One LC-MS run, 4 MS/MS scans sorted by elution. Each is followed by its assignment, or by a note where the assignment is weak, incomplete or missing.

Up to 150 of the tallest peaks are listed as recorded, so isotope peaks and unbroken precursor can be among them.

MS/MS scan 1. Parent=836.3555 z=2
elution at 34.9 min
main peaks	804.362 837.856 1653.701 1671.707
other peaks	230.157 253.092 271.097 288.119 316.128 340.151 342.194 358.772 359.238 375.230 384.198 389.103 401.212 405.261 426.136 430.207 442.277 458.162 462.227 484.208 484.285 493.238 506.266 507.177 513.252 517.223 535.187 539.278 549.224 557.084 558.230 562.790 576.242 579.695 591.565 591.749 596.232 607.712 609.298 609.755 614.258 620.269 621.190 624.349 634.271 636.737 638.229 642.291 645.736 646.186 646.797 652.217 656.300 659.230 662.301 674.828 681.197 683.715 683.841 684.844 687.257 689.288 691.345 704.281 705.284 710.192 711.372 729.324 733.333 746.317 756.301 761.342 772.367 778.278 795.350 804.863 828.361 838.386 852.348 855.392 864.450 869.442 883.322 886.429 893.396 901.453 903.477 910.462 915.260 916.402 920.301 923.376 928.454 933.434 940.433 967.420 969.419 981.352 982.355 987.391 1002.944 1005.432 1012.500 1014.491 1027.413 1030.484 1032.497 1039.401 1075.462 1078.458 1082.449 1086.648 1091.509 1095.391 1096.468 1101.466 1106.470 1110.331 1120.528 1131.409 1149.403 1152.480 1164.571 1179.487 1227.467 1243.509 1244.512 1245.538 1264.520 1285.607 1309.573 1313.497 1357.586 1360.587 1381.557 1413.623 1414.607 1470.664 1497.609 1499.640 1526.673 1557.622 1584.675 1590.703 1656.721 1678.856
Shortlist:
#1 SGGGGLM[+15.9949]EEM[+31.9898]NAMLAR (40%)
#2 something else (60%)
Neutral mass: 1670.696 Da
Peak identities: 316.128 = b5 | 359.238 = y3 | 558.230 = b7-H2O | 576.242 = b7 | 804.362 = precursor-CH4SO^2 | 804.863 = precursor-CH4SO^2 iso1 | 838.386 = y7 | 967.420 = y8 | 1078.458 = y9-H2O | 1096.468 = y9 | 1243.509 = y10 | 1244.512 = y10 iso1 | 1313.497 = b13 | 1413.623 = y12 | 1497.609 = b15 | 1584.675 = y15 | 1671.707 = precursor

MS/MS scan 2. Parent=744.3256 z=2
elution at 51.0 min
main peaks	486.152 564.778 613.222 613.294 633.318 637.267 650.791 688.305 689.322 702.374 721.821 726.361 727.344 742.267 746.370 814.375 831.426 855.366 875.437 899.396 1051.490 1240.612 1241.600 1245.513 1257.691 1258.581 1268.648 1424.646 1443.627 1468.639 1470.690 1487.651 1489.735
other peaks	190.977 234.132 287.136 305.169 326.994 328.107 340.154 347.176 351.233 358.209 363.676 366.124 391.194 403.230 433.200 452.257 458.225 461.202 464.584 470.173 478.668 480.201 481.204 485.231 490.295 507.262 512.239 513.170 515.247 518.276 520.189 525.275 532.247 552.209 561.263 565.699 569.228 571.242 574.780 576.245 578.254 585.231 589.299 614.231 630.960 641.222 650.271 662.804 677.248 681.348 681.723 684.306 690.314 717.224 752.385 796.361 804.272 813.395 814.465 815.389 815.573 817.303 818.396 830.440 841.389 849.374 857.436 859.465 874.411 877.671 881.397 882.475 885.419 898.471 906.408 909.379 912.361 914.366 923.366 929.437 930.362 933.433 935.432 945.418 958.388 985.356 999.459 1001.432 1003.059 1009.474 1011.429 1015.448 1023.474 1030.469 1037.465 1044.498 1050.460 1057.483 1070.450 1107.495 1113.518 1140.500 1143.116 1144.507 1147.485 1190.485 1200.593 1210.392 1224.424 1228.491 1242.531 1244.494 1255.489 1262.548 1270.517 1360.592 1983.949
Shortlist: no peptide assigned
Neutral mass: 1486.637 Da

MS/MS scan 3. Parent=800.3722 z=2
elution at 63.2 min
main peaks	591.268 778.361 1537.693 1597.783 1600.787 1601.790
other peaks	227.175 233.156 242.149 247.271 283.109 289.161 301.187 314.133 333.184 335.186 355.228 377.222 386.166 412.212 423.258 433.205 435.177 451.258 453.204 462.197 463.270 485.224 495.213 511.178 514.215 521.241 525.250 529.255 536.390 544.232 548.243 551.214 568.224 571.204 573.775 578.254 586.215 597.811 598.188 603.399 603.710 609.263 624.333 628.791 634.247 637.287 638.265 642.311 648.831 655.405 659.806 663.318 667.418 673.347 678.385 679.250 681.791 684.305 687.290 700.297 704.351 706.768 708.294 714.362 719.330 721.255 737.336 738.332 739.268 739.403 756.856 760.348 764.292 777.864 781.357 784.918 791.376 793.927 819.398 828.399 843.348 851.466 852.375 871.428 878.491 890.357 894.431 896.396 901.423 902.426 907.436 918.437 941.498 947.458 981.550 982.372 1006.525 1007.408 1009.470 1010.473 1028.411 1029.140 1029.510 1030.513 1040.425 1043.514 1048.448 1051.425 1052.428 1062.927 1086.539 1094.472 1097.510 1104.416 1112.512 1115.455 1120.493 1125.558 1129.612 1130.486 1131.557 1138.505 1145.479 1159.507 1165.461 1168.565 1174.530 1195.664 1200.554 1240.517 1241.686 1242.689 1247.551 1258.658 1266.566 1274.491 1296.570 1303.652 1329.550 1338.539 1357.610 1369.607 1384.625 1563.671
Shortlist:
#1 ILGADTSVDLEETGR + an aluminium ion in place of three protons (+23.958 Da) (site open) (40%)
#2 something else (60%)
Neutral mass: 1598.730 Da
Peak identities: 227.175 = b2 | 333.184 = y3 | 355.228 = b4 | 591.268 = y5 | 687.290 = y13^2 | 704.351 = y6 | 781.357 = b8 | 791.376 = precursor-H2O^2 | 819.398 = y7 | 896.396 = b9 | 901.423 = y8-NH3 | 902.426 = y8-NH3 iso1 | 918.437 = y8 | 1009.470 = b10 | 1010.473 = b10 iso1 | 1120.493 = b11-H2O | 1138.505 = b11

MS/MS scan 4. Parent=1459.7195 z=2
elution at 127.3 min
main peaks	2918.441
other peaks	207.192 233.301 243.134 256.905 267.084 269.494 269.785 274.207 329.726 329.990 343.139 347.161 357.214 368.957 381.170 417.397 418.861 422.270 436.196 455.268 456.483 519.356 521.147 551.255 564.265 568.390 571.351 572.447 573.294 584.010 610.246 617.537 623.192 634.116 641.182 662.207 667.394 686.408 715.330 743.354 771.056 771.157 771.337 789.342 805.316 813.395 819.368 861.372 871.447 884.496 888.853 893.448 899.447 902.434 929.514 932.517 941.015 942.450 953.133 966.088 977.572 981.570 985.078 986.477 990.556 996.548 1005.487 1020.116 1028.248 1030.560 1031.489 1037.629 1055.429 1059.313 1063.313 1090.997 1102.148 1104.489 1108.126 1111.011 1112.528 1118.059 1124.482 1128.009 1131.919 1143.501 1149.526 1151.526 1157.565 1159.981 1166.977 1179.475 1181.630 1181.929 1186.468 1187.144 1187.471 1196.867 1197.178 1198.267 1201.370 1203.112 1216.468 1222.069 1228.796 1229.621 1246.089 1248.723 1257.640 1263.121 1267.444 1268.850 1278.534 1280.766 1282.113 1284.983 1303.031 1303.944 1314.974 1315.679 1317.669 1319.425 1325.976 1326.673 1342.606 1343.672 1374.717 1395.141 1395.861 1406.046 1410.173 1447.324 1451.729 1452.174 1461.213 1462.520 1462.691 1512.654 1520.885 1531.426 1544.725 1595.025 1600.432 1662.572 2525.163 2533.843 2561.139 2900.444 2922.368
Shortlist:
#1 SGVISDTELQQALSN[+0.9840]GTWTPFNPVTVR (45%)
#2 something else (55%)
Neutral mass: 2917.424 Da
Peak identities: 357.214 = b4 | 571.351 = y5 | 667.394 = y6-H2O | 771.337 = b8-H2O | 902.434 = b9 | 929.514 = y8 | 1030.560 = y9 | 1229.621 = b12 | 1317.669 = y11 | 1374.717 = y12 | 1544.725 = b15 | 2918.441 = precursor

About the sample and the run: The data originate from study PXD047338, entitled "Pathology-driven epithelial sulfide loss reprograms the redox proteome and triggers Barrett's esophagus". Sample from Homo sapiens. The sample: material: esophageal biopsy. Proteolysis: trypsin. The experiment used timsTOF Pro 2 as its mass spectrometer.